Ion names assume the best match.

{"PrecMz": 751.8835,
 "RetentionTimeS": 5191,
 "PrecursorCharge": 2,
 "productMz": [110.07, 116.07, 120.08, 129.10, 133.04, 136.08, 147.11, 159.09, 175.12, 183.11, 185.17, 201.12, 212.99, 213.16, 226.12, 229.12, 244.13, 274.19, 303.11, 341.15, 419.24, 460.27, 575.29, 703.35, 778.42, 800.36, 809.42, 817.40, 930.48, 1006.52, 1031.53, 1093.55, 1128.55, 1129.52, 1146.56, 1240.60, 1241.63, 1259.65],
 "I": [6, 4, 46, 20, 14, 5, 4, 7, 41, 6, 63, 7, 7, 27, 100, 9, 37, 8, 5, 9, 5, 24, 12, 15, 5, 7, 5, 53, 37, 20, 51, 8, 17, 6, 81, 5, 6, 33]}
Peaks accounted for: imm W 159.09, y1 175.12, VL-CO internal 185.17, LD-CO internal 201.12, VL internal 213.16, b3-H2O 226.12, LD internal 229.12, b3 244.13, y2 274.19, y3 460.27, y4 575.29, y5 703.35, y6-NH3 800.36, y6 817.40, y7 930.48, y8 1031.53, y9-H2O 1128.55, y9-NH3 1129.52, y9 1146.56, y10-H2O 1241.63, y10 1259.65
Peptide candidates:
1. GSVLDTLNQDWVR, strong, 90%
2. GSVIDTLNQDWVR, very weak, 10%
PTMs: none
Molecular formula: C65H103N19O22
Monoisotopic mass: 1501.7525 Da
Share of listed intensity explained: 79%
Precursor neutral mass: 1501.752 Da

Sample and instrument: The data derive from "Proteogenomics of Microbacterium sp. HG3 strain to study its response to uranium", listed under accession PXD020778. organism=Microbacterium sp. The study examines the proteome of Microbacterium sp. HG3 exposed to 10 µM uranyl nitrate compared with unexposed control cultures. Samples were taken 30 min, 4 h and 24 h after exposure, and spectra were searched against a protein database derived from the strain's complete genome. The sample: strain: HG3. enzyme=trypsin. The instrument was Q Exactive HF.